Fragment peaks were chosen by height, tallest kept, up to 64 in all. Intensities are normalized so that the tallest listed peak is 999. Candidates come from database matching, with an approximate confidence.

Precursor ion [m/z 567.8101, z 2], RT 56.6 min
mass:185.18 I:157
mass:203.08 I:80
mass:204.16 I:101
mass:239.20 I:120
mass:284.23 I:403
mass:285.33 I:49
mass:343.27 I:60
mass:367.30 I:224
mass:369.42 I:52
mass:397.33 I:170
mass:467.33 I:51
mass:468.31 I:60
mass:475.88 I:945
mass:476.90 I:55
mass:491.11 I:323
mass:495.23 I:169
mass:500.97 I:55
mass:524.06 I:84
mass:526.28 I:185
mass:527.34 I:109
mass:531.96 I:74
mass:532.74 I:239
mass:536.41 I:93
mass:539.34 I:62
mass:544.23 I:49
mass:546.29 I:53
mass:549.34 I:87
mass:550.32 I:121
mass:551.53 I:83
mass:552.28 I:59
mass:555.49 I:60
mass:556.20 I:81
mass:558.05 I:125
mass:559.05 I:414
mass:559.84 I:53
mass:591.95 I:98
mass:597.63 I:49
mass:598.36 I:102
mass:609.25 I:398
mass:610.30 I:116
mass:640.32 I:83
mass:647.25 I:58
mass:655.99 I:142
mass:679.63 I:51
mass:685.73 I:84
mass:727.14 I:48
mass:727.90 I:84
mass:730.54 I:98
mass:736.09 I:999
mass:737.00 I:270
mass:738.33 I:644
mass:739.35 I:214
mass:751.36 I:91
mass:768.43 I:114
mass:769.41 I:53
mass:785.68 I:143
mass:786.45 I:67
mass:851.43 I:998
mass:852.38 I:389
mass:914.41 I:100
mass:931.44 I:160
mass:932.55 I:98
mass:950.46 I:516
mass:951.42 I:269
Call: ALVLENGAYGK
Reliability: 0.99
Mods: none
Molecular formula: C51H83N13O16
Precursor error: -2.1 ppm
Backbone bonds with an ion: 7 of 10
Neutral mass: 1133.606 Da
Annotation: 185.18 [b2]; 204.16 [y2]; 284.23 [b3]; 367.30 [y3]; 397.33 [b4]; 475.88 [y9++]; 495.23 [y5]; 526.28 [b5]; 559.05 [parent-H2O++]; 609.25 [y6]; 610.30 [y6 isotope]; 640.32 [b6]; 738.33 [y7]; 739.35 [y7 isotope]; 751.36 [b8-NH3]; 768.43 [b8]; 769.41 [b8 isotope]; 851.43 [y8]; 852.38 [y8 isotope]; 914.41 [b9-NH3]; 931.44 [b9]; 932.55 [b9 isotope]; 950.46 [y9]; 951.42 [y9 isotope]

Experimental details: Sampled organism(s): Magallana gigas. Recorded for this sample: material: gill mitochondria; extract: phosphoprotein-enriched mitochondrial proteins. Enzymatic digestion was performed using trypsin. These are CID spectra. Fragment m/z values are accurate only to about 0.5.